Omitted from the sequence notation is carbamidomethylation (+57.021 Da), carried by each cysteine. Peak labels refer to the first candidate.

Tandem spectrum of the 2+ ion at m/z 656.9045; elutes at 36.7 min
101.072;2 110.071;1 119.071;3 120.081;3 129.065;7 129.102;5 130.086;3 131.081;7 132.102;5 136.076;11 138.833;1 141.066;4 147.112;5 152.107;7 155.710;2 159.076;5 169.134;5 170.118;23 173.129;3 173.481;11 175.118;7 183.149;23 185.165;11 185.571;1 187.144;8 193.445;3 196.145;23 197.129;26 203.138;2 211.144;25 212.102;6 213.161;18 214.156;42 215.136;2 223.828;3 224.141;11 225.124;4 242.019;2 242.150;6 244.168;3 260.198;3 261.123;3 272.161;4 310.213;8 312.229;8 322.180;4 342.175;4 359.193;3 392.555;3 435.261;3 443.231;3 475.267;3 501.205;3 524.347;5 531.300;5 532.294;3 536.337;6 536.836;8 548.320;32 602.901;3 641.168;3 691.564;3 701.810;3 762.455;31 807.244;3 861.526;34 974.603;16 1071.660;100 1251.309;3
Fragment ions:
- 175.118: y1 +R
- 548.320: y4 +PYL
- 762.455: y5 +K(hib)
- 861.526: y6 +V
- 974.603: y7 +L
- 1071.660: y8 +P
- 536.337: y8++
- 242.150: b2 +QL
- 531.300: y4-NH3
- 224.141: b2-H2O
- 225.124: b2-NH3
- 322.180: b3-NH3
- 435.261: b4-NH3
- 101.072: a1
- 214.156: a2
- 183.149: internal LP-CO
- 185.165: internal LV-CO
- 211.144: internal LP
- 213.161: internal LV
- 261.123: internal PY
- 310.213: internal PLV
- 524.347: internal PLVK(hib)
- 136.076: imm(Y)
- 536.836: y8++ iso1
Interpretation: QLPLVK(hib)PYLR, 90%
Chemical formula: C63H105N15O15; Precursor error: +2.3 ppm; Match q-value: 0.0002; Order taken from the database: Q1-L2, P7-L9

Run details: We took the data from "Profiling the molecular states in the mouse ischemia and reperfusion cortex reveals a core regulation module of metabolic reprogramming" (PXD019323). Sample organism: Mus musculus. Brain tissue lysed in 8 M urea, reduced, alkylated, trypsin digested; lactylpeptides enriched with pan anti-lactyllysine antibody beads; nanoLC (EASY-nLC 1000, 15 cm C18) on Q Exactive Plus, DDA top 12. Digestion of the proteins employed trypsin. MS/MS on Q Exactive Plus, fragmentation by HCD.